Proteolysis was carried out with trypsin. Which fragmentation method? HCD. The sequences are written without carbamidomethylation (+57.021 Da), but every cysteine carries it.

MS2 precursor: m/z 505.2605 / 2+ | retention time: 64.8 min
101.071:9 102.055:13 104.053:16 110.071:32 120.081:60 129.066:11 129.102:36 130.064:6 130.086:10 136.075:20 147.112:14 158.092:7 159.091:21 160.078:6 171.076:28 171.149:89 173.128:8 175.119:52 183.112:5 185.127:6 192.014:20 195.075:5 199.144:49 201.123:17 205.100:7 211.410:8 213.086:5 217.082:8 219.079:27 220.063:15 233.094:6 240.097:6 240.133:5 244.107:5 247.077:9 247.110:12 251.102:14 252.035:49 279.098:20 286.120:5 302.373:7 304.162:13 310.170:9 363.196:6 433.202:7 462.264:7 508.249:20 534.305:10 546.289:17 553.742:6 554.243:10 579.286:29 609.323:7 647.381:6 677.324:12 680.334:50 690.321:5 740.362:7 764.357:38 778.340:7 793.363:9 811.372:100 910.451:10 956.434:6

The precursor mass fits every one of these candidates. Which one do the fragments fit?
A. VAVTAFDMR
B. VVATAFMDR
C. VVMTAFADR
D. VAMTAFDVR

Best fit: C
Series b and y, matched ions: 3 for A, 5 for B, 7 for C and 3 for D.

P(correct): 0.99
Identified fragments: 104.053 Imm-M; 120.081 Imm-F; 158.092 y1-NH3; 171.149 a2; 175.119 y1; 199.144 b2; 205.100 internal MT-CO; 233.094 internal MT; 508.249 y4; 579.286 y5; 680.334 y6; 793.363 y7-H2O; 811.372 y7; 910.451 y8